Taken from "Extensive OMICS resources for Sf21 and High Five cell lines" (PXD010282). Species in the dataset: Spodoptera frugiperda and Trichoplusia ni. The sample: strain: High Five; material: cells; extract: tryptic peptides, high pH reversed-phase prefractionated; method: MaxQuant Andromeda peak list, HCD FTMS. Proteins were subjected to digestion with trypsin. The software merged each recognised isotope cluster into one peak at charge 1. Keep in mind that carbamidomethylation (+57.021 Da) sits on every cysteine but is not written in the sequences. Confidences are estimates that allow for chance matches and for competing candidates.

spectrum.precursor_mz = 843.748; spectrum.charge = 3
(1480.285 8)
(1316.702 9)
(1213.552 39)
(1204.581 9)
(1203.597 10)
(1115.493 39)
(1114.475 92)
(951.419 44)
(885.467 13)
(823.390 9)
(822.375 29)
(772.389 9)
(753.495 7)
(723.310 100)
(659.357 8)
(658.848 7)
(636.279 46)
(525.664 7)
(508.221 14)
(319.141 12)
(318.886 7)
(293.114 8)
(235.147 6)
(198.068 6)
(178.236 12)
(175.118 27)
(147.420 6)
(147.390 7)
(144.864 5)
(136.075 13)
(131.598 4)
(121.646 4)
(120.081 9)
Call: VASTENGIIFGNIVYEVSGASMDR, 90%
Modifications: none
Bond coverage: 11 of 23
Residues whose order the peaks leave open: V1-I8, F10-N12, G19-A20, S21-D23
Marked peaks:
ion	m/z
Imm-F	120.08
Imm-Y	136.08
y1	175.12
internal YE	293.11
internal FGN	319.14
y4	508.22
y6	636.28
y7	723.31
b8	772.39
y8	822.38
b9	885.47
y9	951.42
y10	1114.48
b12	1203.60
y11	1213.55
b13	1316.70